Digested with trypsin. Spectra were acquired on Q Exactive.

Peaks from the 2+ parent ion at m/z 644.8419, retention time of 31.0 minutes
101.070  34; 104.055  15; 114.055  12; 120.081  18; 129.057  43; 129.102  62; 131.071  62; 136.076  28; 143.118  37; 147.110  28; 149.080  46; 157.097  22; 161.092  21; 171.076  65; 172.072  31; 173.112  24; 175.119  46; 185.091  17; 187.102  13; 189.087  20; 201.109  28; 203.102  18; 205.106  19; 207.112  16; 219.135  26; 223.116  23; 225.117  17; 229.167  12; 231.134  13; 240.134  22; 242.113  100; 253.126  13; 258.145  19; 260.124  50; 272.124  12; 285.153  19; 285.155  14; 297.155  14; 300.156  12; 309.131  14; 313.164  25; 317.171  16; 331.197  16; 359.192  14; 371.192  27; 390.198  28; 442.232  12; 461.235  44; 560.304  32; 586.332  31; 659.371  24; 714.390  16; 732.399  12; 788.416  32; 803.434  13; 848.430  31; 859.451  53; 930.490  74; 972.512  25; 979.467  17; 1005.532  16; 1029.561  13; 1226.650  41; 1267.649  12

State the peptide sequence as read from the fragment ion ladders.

The precursor has m/z 644.8419 and charge 2+, which gives a neutral mass of 1287.669 Da.

y ladder, read from the C-terminal end, beginning with water plus a proton (19.018):
y? 390.198: +371.180 = an unassigned stretch
y? 461.235: +71.037 = A
y? 560.304: +99.069 = V
y? 659.371: +99.067 = V
y? 788.416: +129.045 = E
y? 859.451: +71.035 = A
y? 930.490: +71.039 = A
y? 1029.561: +99.071 = V
Intact peptide (MH+) less the final y ion: 259.12 = a gap that may be C(+57.02) + V, or K + M, or M + Q (this step gives no order)

Start at 1.007 (a proton) and follow the b series from the N-terminus:
b2 189.087: +188.080 = a gap that may be G + M, or S + T (this step gives no order)
b3 260.124: +71.037 = A
b4 359.192: +99.068 = V

Putting the steps together: <188.080>AVAAEVVA<371.180>. This is not a full sequence.

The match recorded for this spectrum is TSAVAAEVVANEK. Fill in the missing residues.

TS weighs 188.080, for the gap of 188.080.
NEK weighs 371.180, for the gap of 371.180.
Whole peptide: calculated 1287.667 Da, measured 1287.669.

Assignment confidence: 99%
Peak labels: y1-H2O (129.102), a2 (161.092), b2-H2O (171.076), b2 (189.087), b3-H2O (242.113), y2-H2O (258.145), b3 (260.124), int(AAE) (272.124), int(VAN) (285.155), int(AEV) (300.156), a4 (331.197), b4 (359.192), int(VAAE) (371.192), y3 (390.198), y4 (461.235), y5 (560.304), y6 (659.371), y7 (788.416), y8 (859.451), y9 (930.490), y10 (1029.561)